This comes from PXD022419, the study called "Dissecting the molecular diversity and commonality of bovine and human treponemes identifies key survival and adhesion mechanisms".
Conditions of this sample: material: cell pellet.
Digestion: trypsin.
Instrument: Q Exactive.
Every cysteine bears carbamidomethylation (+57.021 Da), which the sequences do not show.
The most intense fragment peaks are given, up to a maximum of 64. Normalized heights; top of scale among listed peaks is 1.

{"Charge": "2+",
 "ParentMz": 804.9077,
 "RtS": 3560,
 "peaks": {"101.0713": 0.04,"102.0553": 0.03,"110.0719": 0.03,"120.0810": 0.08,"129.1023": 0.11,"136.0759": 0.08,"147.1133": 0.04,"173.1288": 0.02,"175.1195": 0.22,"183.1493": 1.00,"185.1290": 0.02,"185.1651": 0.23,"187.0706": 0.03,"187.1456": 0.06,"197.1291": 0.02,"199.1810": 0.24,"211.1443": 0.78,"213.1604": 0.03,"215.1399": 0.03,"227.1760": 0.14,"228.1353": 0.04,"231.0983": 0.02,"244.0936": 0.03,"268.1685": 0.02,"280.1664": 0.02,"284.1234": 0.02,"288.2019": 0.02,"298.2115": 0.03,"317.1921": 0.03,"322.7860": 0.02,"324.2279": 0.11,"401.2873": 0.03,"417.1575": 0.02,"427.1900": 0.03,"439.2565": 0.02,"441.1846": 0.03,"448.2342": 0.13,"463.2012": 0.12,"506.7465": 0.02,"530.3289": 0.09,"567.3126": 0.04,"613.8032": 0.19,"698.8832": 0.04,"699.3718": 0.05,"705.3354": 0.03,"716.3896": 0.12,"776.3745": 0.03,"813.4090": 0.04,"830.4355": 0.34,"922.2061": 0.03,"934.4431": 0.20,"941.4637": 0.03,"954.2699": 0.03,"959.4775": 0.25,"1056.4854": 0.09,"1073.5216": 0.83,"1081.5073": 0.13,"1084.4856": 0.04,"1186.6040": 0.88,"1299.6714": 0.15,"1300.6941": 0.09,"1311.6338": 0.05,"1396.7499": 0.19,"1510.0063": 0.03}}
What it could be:
  LLATEFGTAAADMAAR - 99%
Mods: none | Formula: C69H113N19O23S | Precursor error: +1.9 ppm | Intensity explained: 16% | Bond coverage: 9 of 15 | Source protein: ATP-dependent 6-phosphofructokinase (pfkA, A0A0B7GSK3) | Position in protein: 296-311
Assigned peaks: 102.0553 imm E, 120.0810 imm F, 175.1195 y1, 199.1810 a2, 227.1760 b2, 298.2115 b3, 317.1921 y3, 448.2342 y4, 705.3354 y7, 776.3745 y8, 934.4431 y10, 1081.5073 y11
Apparently also in the isolation window: LVPLINENGEEILR [z=2] - 213.1604 b2, 288.2019 y2, 401.2873 y3, 530.3289 y4, 716.3896 y6, 830.4355 y7, 959.4775 y8, 1073.5216 y9, 1186.6040 y10, 1396.7499 y12